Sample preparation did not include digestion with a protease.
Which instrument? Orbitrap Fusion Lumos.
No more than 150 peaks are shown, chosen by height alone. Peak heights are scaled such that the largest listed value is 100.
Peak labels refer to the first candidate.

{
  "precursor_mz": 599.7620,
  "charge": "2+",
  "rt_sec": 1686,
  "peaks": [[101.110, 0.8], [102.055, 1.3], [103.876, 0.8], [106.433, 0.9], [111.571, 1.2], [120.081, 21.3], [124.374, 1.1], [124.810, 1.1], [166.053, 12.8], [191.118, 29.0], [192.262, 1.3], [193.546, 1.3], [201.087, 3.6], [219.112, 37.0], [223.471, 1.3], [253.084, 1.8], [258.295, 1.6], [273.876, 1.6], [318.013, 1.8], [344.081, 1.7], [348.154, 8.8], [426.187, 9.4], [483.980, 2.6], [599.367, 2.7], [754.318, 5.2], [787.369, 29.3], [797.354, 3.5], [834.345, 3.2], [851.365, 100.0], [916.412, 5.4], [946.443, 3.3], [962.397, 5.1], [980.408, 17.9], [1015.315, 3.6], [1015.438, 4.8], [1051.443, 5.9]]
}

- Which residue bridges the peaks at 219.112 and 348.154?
  Gap of 129.042 observed, consistent with residue mass 129.043 for glutamate (E).

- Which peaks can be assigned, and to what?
  166.053: y1, 253.084: y2, 754.318: y7, 851.365: y8, 426.187: y8^2, 980.408: y9, 1051.443: y10, 219.112: b2, 348.154: b3, 946.443: b9, 787.369: y8-CH4SO, 834.345: y8-NH3, 916.412: y9-CH4SO, 962.397: y9-H2O, 191.118: a2, 201.087: internal AE, 102.055: immonium E, 120.081: immonium F

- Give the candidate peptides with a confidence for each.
  FAEPSRSNGSM[+15.9949]
Match confidence: 99%

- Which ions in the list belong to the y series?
  y1, y2, y7, y8, y9 and y10.

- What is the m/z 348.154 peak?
  Peak at m/z 348.154, assigned b3: the first 3 residues (FAE), charge 1+.

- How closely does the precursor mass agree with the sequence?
  The deviation from the calculated m/z of 599.7615 is +0.8 ppm.